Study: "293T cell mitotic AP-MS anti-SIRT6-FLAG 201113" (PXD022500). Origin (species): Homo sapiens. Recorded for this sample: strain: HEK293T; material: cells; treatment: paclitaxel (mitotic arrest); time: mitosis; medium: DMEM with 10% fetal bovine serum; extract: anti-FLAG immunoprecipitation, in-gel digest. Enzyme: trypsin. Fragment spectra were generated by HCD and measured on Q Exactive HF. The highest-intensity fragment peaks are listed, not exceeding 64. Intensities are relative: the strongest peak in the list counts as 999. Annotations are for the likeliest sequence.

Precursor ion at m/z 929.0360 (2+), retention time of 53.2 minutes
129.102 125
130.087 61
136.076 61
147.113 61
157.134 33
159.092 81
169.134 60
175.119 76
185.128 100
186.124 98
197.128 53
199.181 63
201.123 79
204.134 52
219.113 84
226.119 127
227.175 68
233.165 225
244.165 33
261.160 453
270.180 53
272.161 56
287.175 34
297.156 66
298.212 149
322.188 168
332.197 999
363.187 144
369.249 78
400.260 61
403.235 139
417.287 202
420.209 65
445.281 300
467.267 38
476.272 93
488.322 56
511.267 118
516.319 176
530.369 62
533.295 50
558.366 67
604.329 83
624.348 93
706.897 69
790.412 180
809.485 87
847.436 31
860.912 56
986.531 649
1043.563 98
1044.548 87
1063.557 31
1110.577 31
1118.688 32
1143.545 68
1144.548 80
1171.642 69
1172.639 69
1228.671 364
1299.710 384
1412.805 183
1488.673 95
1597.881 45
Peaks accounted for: {"129.102": "y_1-H2O", "130.087": "y_1-NH3", "147.113": "y_1", "157.134": "internal AL-CO", "159.092": "imm. W", "169.134": "internal PV-CO", "185.128": "internal AL", "197.128": "internal PV", "199.181": "internal LL-CO", "201.123": "internal LS", "219.113": "internal FA", "227.175": "internal LL", "233.165": "a_2", "261.160": "b_2", "298.212": "internal ALL", "332.197": "b_3", "363.187": "y_3", "369.249": "internal ALLA", "417.287": "a_4", "445.281": "b_4", "476.272": "y_4", "511.267": "internal PVWQ", "530.369": "a_5", "558.366": "b_5", "604.329": "y_5", "624.348": "internal PVWQL", "706.897": "y_12^2", "790.412": "y_6", "986.531": "y_8", "1171.642": "y_9", "1172.639": "y_9 iso1", "1228.671": "y_10", "1299.710": "y_11", "1412.805": "y_12"}
Top hit: IFALLAGK[Carbamidomethyl]PVWQLSEK [likely, 75%]
Measured neutral mass: 1856.057 Da